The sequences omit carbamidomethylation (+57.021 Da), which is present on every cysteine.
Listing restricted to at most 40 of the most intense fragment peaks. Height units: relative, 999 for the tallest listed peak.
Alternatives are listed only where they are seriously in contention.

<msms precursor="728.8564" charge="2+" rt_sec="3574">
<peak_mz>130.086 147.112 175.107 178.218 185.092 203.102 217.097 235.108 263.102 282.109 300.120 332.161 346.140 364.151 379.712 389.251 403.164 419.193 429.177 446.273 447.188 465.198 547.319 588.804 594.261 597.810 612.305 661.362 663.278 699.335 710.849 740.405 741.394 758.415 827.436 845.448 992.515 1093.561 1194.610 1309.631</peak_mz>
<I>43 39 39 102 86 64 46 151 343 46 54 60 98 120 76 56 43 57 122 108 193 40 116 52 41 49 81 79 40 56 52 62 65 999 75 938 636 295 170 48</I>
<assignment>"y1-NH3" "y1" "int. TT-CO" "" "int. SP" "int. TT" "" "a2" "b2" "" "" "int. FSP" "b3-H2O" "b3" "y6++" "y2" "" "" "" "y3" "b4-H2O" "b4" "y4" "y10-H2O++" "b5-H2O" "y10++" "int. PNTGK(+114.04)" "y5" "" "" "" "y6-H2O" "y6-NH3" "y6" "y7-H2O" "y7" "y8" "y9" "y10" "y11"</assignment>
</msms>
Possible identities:
  FDTTFSPNTGK(+114.04)K (0.99)
Modified residues: a diglycine remnant of ubiquitin on K11; Theoretical neutral mass: 1455.6994 Da; Error: -0.8 ppm; Share of listed intensity explained: 89%; From protein: Non-selective voltage-gated ion channel VDAC2 (VDAC2, P45880); Location: 110-121; Termini: one end was not made by the enzyme

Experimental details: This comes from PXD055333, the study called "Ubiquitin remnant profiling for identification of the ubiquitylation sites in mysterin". The sample comes from Homo sapiens. Recorded for this sample: strain: HEK293T; material: cells; genotype: mysterin RING finger mutant (H4014N) overexpression; extract: K-ε-GG ubiquitin remnant peptide enrichment. The protein sample was treated with trypsin for digestion. Data were collected with HCD fragmentation on Orbitrap Fusion Lumos.